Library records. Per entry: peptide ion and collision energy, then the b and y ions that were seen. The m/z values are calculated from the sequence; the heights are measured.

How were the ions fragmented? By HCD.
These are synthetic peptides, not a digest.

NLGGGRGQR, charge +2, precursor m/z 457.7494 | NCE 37
(175.119, 100) (y1); (228.134, 35) (b2); (344.186, 23) (y7 2+); (360.199, 29) (y3); (400.728, 29) (y8 2+)
(687.365, 36) (y7); (740.380, 16) (b8)

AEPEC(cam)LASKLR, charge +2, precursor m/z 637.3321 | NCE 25
(175.119, 1) (y1); (201.087, 5) (b2); (288.203, 1) (y2); (298.140, 1) (b3); (416.298, 1) (y3)
(424.245, 1) (y7 2+); (427.182, 1) (b4); (488.766, 1) (y8 2+); (503.330, 2) (y4); (537.292, 100) (y9 2+)
(574.367, 3) (y5); (587.213, 1) (b5); (601.814, 2) (y10 2+); (687.451, 2) (y6); (700.297, 1) (b6)
(771.334, 1) (b7); (847.482, 3) (y7); (858.366, 1) (b8); (976.524, 1) (y8); (986.461, 1) (b9)
(1073.577, 8) (y9); (1099.545, 1) (b10)

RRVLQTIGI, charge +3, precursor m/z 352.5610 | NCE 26
(132.102, 25) (y1); (189.123, 30) (y2); (263.185, 3) (b4 2+); (313.210, 5) (b2); (327.214, 12) (b5 2+)
(377.738, 86) (b6 2+); (434.280, 34) (b7 2+); (462.791, 100) (b8 2+); (754.468, 2) (b6)

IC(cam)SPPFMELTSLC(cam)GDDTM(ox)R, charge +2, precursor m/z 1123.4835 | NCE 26
(175.119, 1) (y1); (274.122, 5) (b2); (361.154, 3) (b3); (423.202, 3) (y3); (538.229, 2) (y4)
(653.256, 1) (y5); (702.328, 3) (b6); (710.277, 6) (y6); (833.368, 5) (b7); (870.308, 11) (y7)
(894.884, 3) (y15 2+); (943.410, 100) (y16 2+); (962.411, 4) (b8); (983.392, 4) (y8); (986.926, 24) (y17 2+)
(1066.941, 2) (y18 2+); (1070.424, 10) (y9); (1075.495, 1) (b9); (1171.472, 9) (y10); (1263.575, 1) (b11)
(1284.556, 6) (y11); (1376.659, 1) (b12); (1413.599, 7) (y12); (1544.639, 3) (y13); (1788.760, 2) (y15)
(1885.813, 2) (y16)